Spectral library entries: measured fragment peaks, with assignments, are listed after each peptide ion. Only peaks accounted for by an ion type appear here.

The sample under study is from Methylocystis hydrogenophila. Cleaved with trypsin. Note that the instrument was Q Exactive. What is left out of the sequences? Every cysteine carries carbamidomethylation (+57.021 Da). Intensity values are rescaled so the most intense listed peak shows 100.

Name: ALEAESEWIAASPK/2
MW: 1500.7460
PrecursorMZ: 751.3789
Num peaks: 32
129.102 22 y1-H2O
130.087 4 y1-NH3
147.113 16 y1
157.134 100 a2
159.092 4 imm W
173.092 9 internal EA-CO
183.077 12 internal EA-H2O
185.129 87 b2
199.072 7 internal ES-H2O
201.087 16 internal EA
215.140 8 internal LE-CO
217.082 10 internal ES
226.155 4 y2-H2O
243.134 10 internal LE
244.165 36 y2
314.172 35 b3
330.130 10 internal EAE
331.198 39 y3
385.211 12 b4
402.233 14 y4
473.275 33 y5
486.256 4 a5
514.253 4 b5
586.356 19 y6
742.372 4 prec-H2O++
772.434 36 y7
901.481 16 y8
988.511 55 y9
1117.553 41 y10
1188.591 57 y11
1299.621 10 y12-H2O
1317.635 34 y12
Confidence in the match: very high

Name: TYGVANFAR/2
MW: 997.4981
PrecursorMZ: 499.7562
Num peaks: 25
72.082 10 imm V
74.061 5 a1
87.056 5 imm N
120.081 2 imm F
129.102 6 internal GV-CO
136.076 15 imm Y
157.097 2 internal GV
171.113 2 internal VA
175.119 7 y1
193.097 5 internal YG-CO
219.113 2 internal FA
221.092 3 internal YG
237.123 100 a2
246.155 2 y2
265.118 15 b2
304.129 2 b3-H2O
322.140 14 b3
490.752 2 prec-H2O++
507.267 7 y4
561.275 1 y5-NH3
578.305 29 y5
677.373 9 y6
717.372 3 y7-NH3
734.395 80 y7
897.453 3 y8
Confidence in the match: very high

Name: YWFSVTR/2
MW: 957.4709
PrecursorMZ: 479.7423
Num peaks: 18
72.081 8 imm V
120.081 10 imm F
136.076 61 imm Y
158.093 2 y1-NH3
159.092 13 imm W
175.119 11 y1
201.123 3 internal VT
259.140 6 y2-NH3
276.167 3 y2
322.155 39 a2
350.150 15 b2
375.234 4 y3
389.697 5 y6-NH3++
462.267 27 y4
591.324 4 y5-H2O
592.313 3 y5-NH3
609.335 100 y5
795.415 16 y6
Confidence in the match: very high

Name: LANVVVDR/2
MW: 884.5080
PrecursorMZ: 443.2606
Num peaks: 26
72.082 13 imm V
86.097 100 imm L/I
87.056 14 imm N
88.040 4 imm D
112.087 2 imm R-NH3
157.134 40 a2
158.092 3 y1-NH3
175.119 28 y1
185.128 27 b2
186.087 4 internal AN
186.123 17 internal NV-CO
214.119 7 internal NV
273.120 3 y2-NH3
290.147 3 y2
294.179 2 y5++
299.171 17 b3
313.187 2 internal NVV
370.245 5 a4
389.212 19 y3
398.240 2 b4
488.283 47 y4
587.351 14 y5
684.367 6 y6-NH3
701.394 41 y6
755.408 4 y7-NH3
772.432 16 y7
Confidence in the match: very high

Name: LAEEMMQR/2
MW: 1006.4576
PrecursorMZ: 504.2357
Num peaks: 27
84.045 3 imm E-H2O
86.097 100 imm L/I
102.055 7 imm E
104.053 8 imm M
157.134 53 a2
173.092 5 internal AE-CO
175.119 12 y1
185.128 42 b2
201.087 7 internal AE
231.098 2 internal EE-CO
241.082 3 internal EE-H2O
259.092 4 internal EE
286.151 5 y2-NH3
303.178 11 y2
314.171 5 b3
330.129 4 internal AEE
417.189 3 y3-NH3
434.218 17 y3
548.234 2 y4-NH3
565.258 25 y4
676.292 3 y5-H2O
694.301 32 y5
805.333 6 y6-H2O
806.324 3 y6-NH3
823.344 62 y6
876.363 2 y7-H2O
894.381 38 y7
Confidence in the match: very high

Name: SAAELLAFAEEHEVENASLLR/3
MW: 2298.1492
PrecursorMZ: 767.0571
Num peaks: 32
159.076 46 b2
175.119 21 y1
230.114 29 b3
272.126 8 internal AAE
314.172 23 internal AEL
341.145 12 b4-H2O
356.218 23 internal ELL
359.156 32 b4
385.206 8 internal AAEL
444.246 9 a5
454.228 11 b5-H2O
472.240 19 b5
488.320 8 y4
584.309 18 y10++
585.326 9 b6
673.399 17 y6
713.350 12 y12++
748.870 30 y13++
802.442 30 y7
822.404 62 y14++
848.916 9 y15-H2O++
857.924 100 y15++
901.512 28 y8
914.466 72 y16++
971.007 41 y17++
1030.554 31 y9
1035.527 21 y18++
1071.049 26 y19++
1167.614 29 y10
1296.656 14 y11
1425.694 13 y12
1496.741 11 y13
Confidence in the match: very high